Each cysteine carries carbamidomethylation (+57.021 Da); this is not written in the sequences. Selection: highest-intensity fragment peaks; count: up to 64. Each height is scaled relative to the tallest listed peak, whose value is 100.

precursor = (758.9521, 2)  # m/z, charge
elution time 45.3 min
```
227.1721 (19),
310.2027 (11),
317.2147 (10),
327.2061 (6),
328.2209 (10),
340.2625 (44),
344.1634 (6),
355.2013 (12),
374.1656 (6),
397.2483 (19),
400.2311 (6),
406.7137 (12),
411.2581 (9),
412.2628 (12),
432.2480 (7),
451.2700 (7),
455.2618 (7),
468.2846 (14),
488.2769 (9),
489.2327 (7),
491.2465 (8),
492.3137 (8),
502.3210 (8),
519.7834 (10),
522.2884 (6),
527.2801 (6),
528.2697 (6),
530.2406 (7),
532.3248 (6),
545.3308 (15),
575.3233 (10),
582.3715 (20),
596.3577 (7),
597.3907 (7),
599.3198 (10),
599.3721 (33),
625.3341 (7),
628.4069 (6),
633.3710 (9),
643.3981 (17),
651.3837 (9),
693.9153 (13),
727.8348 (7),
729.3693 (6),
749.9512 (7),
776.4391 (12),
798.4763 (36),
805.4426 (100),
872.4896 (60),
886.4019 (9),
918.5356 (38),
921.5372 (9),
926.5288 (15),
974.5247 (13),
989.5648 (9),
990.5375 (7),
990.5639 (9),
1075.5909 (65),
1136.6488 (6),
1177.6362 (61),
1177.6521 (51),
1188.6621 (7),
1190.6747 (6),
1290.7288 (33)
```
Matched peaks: y3 = 317.2147, y4 = 432.2480, y5 = 545.3308, y7 = 805.4426, y8 = 918.5356, y9 = 989.5648, y11 = 1177.6521, y12 = 1290.7288, b2 = 227.1721, b3 = 340.2625, b6 = 599.3721, precursor-H2O^2 = 749.9512, internal LIT = 328.2209, internal PYIN[Deamidated] = 489.2327, y9 iso1 = 990.5639
Candidate: ILITSALPYIN[Deamidated]GIK 0.98
Elemental formula: C72H121N15O20; Mass error: -1.0 ppm; Share of listed intensity explained: 38%; Protein's organism: Caulobacter vibrioides; Order taken from the database: T4-S5, P8-Y9, G12-K14

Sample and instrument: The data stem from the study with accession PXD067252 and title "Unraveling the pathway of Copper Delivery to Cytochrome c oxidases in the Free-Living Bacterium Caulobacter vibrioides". This sample is of Caulobacter vibrioides NA1000 origin. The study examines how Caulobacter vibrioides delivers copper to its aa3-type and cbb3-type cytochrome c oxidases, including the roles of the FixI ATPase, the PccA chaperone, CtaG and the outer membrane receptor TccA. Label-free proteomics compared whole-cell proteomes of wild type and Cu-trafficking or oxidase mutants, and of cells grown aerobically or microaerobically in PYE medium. Recorded for this sample: strain: NA1000; material: whole cells. The enzyme used for digestion was trypsin. The mass spectrometer was timsTOF Pro.